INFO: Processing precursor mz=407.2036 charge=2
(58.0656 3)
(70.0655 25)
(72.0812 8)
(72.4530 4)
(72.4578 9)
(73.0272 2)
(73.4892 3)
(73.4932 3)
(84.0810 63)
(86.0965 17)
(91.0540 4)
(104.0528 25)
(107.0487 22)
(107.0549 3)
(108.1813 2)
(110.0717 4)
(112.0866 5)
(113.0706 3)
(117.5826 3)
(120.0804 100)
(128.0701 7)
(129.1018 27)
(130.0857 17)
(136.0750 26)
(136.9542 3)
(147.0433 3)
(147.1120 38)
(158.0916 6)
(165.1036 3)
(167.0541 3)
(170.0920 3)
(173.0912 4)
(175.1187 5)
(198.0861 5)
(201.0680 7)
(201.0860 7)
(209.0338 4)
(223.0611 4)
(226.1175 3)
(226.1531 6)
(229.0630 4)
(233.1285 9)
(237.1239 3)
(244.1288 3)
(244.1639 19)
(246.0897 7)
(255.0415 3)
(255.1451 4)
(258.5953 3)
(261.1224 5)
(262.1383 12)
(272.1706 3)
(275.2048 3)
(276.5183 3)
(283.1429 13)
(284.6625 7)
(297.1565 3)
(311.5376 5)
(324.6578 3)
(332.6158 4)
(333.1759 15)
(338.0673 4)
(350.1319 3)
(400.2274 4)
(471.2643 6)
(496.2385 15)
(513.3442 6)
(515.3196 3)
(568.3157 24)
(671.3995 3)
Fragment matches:
ion	m/z
M immonium	104.0528
P immonium	70.0655
y5	568.3157
y6-17(2+)	333.1759
y5(2+)	284.6625
b2	246.0897
y1-17	158.0916
y4	471.2643
y1	175.1187
R-17 immonium	112.0866
b2-17	229.0630
y3	400.2274
y2-17	255.1451
y2	272.1706
Possible identities:
#1 MNPAQPR [0.99]
Modifications: none
Error: -4.5 ppm
Explained intensity: 21%
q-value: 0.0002
Source protein: Putative Universal stress protein (NITMOv2_3828, A0A0K2GHW2)
Precursor neutral mass: 812.393 Da
Residues whose order the peaks leave open: M1-N2

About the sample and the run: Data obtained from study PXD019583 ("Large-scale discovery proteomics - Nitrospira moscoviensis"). The sample was taken from Nitrospira moscoviensis. Conditions of this sample: run type: fraction series; strain: M-1; genome: NZ_CP011801.1; material: cells; medium: NOB mineral salts medium with nitrite; setting: membrane bioreactor, steady state; extract: soluble protein fraction, high pH reversed-phase fractionated; fraction: high pH fraction 2. Protease for the digest: trypsin. The peptides were measured on Q Exactive.